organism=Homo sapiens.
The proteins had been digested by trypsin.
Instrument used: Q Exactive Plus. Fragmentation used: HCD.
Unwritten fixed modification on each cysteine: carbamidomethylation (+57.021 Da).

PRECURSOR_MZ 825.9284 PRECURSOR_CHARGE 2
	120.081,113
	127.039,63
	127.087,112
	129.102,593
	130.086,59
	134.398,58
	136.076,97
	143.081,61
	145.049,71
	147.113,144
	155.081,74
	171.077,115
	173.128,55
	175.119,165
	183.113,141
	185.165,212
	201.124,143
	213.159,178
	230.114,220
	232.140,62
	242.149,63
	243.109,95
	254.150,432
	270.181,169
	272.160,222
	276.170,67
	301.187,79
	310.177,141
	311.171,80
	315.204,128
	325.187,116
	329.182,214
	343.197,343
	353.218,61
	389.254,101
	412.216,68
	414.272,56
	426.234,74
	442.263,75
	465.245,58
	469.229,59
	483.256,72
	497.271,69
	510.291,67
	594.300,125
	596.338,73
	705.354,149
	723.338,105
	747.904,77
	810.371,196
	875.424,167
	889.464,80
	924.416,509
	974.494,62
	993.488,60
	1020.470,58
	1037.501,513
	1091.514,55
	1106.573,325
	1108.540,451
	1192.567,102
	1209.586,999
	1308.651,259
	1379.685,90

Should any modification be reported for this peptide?
Nope.

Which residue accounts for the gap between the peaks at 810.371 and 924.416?
Peak-to-peak difference 114.045; matches asparagine (N), residue mass 114.043.

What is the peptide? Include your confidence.
LSAAVTALNSESNFAR
Est. probability: 99%

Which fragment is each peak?
120.08 (imm. F), 143.08 (int AA), 173.13 (a(2)), 175.12 (y(1)), 183.11 (b(2)-H2O), 201.12 (b(2)), 230.11 (int SAA), 242.15 (int AAV), 254.15 (b(3)-H2O), 272.16 (b(3)), 315.20 (a(4)), 325.19 (b(4)-H2O), 329.18 (int SAAV), 343.20 (b(4)), 414.27 (a(5)), 442.26 (b(5)), 594.30 (y(5)), 596.34 (b(7)-H2O), 723.34 (y(6)), 810.37 (y(7)), 924.42 (y(8)), 1020.47 (y(9)-NH3), 1037.50 (y(9)), 1091.51 (y(10)-NH3), 1108.54 (y(10)), 1192.57 (y(11)-NH3), 1209.59 (y(11)), 1308.65 (y(12)), 1379.69 (y(13))

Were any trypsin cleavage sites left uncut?
No site was missed.

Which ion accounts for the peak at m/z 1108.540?
What appears at m/z 1108.540 is y(10), namely the last 10 residues (ALNSESNFAR), charge 1+.

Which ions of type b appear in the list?
b2, b3, b4 and b5.